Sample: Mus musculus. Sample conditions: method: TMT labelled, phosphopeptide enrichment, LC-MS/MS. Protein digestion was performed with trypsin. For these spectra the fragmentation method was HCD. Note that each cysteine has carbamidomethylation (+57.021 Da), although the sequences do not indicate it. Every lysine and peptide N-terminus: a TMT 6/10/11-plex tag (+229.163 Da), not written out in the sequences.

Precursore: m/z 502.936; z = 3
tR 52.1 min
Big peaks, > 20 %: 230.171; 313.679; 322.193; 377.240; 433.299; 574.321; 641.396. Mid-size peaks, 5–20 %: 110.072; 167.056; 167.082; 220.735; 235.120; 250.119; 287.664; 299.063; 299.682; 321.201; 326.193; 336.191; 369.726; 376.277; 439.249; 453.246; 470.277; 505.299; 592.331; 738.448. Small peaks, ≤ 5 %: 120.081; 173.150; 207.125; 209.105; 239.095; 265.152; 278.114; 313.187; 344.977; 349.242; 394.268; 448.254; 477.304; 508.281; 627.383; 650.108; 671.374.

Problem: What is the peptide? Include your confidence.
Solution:
1) FQS(+79.97)PPHAGK, 0.99

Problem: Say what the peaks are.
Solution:
  376.277 y1
  433.299 y2
  641.396 y4
  321.201 y4^2
  738.448 y5
  369.726 y5^2
  377.240 b1
  505.299 b2
  574.321 b3-98
  671.374 b4-98
  453.246 b6-98^2
  349.242 a1
  477.304 a2
  470.277 p-98^3
  110.072 immonium H
  120.081 immonium F
  230.171 tag ion

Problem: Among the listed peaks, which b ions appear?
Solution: b1 and b2.

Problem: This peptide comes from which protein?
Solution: Sickle tail protein (Skt, A2AQ25), residues 1866 to 1874 (shared; other genes: 1).

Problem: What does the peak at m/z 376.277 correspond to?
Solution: The ion y1 gives the peak at m/z 376.277; it corresponds to the last residue (K), charge 1+.

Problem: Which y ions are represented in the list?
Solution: y1, y2, y4 and y5.